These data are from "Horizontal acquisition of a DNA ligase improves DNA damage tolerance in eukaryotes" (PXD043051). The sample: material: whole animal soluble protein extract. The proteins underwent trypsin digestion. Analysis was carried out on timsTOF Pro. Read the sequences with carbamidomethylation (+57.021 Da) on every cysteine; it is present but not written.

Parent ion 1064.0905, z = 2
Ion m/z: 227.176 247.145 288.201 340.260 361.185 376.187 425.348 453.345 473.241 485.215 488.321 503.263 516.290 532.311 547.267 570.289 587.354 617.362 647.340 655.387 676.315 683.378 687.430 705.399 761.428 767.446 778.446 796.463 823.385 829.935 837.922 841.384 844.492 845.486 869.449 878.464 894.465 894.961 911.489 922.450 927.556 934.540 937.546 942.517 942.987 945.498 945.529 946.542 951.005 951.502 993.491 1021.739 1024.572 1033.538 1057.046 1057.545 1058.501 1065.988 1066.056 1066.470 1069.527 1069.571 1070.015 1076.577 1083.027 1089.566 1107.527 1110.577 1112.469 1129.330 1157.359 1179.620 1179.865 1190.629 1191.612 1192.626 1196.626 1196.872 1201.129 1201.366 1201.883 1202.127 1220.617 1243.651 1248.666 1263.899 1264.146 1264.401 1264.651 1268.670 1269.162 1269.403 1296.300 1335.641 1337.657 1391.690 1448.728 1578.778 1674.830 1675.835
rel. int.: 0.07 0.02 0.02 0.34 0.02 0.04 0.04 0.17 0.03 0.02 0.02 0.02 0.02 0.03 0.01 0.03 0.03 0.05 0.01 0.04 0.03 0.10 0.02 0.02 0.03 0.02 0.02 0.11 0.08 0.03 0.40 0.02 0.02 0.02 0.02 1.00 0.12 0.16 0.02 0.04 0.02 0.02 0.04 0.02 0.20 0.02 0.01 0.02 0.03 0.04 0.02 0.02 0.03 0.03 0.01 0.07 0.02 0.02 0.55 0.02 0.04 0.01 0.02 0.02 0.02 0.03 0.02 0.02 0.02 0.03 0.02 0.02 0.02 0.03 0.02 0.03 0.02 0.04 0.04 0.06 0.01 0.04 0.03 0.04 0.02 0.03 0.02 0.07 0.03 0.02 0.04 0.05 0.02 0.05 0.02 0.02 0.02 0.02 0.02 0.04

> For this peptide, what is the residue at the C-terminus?
Arginine, R.

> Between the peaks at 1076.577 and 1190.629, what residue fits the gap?
A difference of 114.052 is observed; it matches asparagine (N), residue mass 114.043.

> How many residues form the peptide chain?
19 amino acid residues.

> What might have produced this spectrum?
IIILPGCGINMTNLESILR 0.99

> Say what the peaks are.
288.20 is y2, 488.32 is y4, 617.36 is y5, 844.49 is y7, 945.53 is y8, 1076.58 is y9, 1190.63 is y10, 1674.83 is y15, 837.92 is y15^2, 894.47 is y16^2, 951.01 is y17^2, 227.18 is b2, 340.26 is b3, 453.35 is b4, 767.45 is b7, 937.55 is b9, 425.35 is a4, 485.22 is internal-PGCGI, 894.96 is y16^2+i, 951.50 is y17^2+i, 1675.84 is y15+i

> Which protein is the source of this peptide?
PPM-type phosphatase domain-containing protein (XAT740_LOCUS28278, A0A815CY74, Adineta ricciae), residues 38 to 56; it is shared, with other genes numbering 2.